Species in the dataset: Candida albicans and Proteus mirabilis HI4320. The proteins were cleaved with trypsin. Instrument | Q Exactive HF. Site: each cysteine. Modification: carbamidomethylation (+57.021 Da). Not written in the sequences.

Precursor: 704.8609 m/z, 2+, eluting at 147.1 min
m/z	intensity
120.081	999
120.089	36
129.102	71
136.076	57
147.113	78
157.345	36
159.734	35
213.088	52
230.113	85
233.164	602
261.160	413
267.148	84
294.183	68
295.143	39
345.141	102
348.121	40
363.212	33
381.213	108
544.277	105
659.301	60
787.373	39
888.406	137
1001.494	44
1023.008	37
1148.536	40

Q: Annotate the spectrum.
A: 147.113 y1, 294.183 y2, 381.213 y3, 544.277 y4, 659.301 y5, 888.406 y7, 1001.494 y8, 261.160 b2, 129.102 y1-H2O, 233.164 a2, 230.113 TQ internal, 267.148 FF-CO internal, 295.143 FF internal, 345.141 TQD internal, 120.081 F immonium, 136.076 Y immonium

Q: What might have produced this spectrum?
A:
#1 LFFITQDYSFK (99%)

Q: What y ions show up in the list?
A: y1, y2, y3, y4, y5, y7 and y8.

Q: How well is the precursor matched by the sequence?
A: m/z (calc) = 704.8610; error = -0.1 ppm.

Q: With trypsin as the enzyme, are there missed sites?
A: No, none.

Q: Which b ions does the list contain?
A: b2.